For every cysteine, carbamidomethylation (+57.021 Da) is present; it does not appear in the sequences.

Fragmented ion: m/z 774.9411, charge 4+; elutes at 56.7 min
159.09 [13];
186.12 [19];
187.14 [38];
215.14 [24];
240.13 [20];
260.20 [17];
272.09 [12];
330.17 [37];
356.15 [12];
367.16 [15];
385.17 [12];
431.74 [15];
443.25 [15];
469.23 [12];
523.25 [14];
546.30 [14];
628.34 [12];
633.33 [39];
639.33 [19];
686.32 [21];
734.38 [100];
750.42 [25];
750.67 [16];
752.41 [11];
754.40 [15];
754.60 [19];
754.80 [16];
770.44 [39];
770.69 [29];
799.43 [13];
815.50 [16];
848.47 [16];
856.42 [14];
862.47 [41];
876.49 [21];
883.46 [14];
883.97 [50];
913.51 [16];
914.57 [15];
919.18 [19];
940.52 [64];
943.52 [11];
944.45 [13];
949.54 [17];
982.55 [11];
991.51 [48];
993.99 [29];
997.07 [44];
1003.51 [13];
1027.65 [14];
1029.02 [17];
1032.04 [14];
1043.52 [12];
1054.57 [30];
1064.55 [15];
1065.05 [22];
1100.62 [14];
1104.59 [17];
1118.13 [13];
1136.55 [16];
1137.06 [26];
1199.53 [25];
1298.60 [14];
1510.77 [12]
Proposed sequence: VGGKQTDLVALLAARSDLAIIEKTSSANVR (prob. 90%)
PTMs: none | Calculated mass: 3095.7303 Da | Order not shown by the fragments: V1-K4, T6-L8, V9-D17, L18-A19, S26-R30
Assigned peaks: a3 at 186.12 | internal-TDL at 330.17 | y8²⁺ at 431.74 | y5 at 546.30 | y6 at 633.33 | y7 at 734.38 | precursor-H2O⁴⁺ at 770.44 | precursor-NH3⁴⁺ at 770.69 | b8 at 799.43 | b17²⁺ at 848.47 | y8 at 862.47 | y25³⁺ at 876.49 | y26³⁺ at 919.18 | b19²⁺ at 940.52 | y9 at 991.51 | b20²⁺ at 997.07 | y10 at 1104.59 | b22²⁺ at 1118.13

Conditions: Species sampled: Drosophila melanogaster. Experimental condition: material: ovary; genotype: transgenic Zucchini-TurboID; treatment: bait: Zucchini-TurboID; extract: streptavidin-enriched biotinylated peptides. The proteins were cleaved with trypsin. The instrument was Orbitrap Eclipse, and the fragmentation method was HCD.